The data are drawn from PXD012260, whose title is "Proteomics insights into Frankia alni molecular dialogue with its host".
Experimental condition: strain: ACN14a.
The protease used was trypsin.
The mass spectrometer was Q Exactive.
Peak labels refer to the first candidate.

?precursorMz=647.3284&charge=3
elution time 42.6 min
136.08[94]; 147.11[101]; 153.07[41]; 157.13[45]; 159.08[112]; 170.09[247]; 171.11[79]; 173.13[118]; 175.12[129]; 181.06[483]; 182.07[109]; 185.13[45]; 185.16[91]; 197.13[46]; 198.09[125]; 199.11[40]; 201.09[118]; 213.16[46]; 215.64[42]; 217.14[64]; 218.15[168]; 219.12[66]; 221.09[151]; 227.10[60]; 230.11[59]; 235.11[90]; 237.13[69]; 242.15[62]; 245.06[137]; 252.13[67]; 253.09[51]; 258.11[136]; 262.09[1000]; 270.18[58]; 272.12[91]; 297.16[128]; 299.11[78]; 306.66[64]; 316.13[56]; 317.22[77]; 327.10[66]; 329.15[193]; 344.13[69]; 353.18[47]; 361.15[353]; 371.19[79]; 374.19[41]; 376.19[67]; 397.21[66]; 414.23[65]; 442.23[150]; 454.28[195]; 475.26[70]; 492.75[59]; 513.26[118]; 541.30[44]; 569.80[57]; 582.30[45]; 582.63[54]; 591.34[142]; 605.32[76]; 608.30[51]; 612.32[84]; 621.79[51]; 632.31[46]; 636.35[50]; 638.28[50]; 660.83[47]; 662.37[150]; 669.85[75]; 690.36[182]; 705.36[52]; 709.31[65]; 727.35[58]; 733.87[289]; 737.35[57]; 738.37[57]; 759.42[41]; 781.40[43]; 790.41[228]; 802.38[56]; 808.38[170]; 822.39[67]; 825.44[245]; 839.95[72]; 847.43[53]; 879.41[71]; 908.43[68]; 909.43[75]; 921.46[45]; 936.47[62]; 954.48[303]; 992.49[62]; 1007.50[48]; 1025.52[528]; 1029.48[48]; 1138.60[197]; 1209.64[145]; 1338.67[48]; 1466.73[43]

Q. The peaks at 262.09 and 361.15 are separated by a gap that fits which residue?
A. With a residue mass of 99.07, valine (V) matches the gap of 99.06.

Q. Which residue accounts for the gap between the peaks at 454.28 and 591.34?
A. The gap equals 137.06 and corresponds to histidine (H), which has a residue mass of 137.06.

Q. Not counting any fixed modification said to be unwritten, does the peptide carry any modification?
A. Yes, it has oxidation on M2.

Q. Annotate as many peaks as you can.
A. [(147.11, "y1"), (218.15, "y2"), (317.22, "y3"), (454.28, "y4"), (591.34, "y5"), (662.37, "y6"), (825.44, "y7"), (954.48, "y8"), (1025.52, "y9"), (513.26, "y9²⁺"), (1138.60, "y10"), (569.80, "y10²⁺"), (1209.64, "y11"), (605.32, "y11²⁺"), (1338.67, "y12"), (669.85, "y12²⁺"), (705.36, "y13²⁺"), (1466.73, "y14"), (733.87, "y14²⁺"), (790.41, "y15²⁺"), (839.95, "y16²⁺"), (262.09, "b2"), (361.15, "b3"), (802.38, "b8"), (936.47, "y8-H2O"), (1007.50, "y9-H2O"), (781.40, "y15-H2O²⁺"), (198.09, "b2-CH4SO"), (245.06, "b2-NH3"), (297.16, "b3-CH4SO"), (344.13, "b3-NH3"), (157.13, "internal AL-CO"), (171.11, "internal LG"), (185.13, "internal AL"), (185.16, "internal VL-CO"), (201.09, "internal AE"), (213.16, "internal VL"), (235.11, "internal YA"), (237.13, "internal HV"), (242.15, "internal LGA"), (258.11, "internal GAE"), (270.18, "internal VLG"), (272.12, "internal AEA"), (329.15, "internal GAEA"), (371.19, "internal LGAE"), (374.19, "internal HHV"), (136.08, "Y immonium")]

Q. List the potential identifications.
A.
1. NM[Oxidation]VLGAEALAEYAHHVAK (very high, 99%)

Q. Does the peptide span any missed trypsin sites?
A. Missed cleavages: none.

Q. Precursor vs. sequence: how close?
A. Computed m/z 647.3280, giving +0.6 ppm error.

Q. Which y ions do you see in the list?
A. y1, y2, y3, y4, y5, y6, y7, y8, y9, y10, y11, y12, y13, y14, y15 and y16.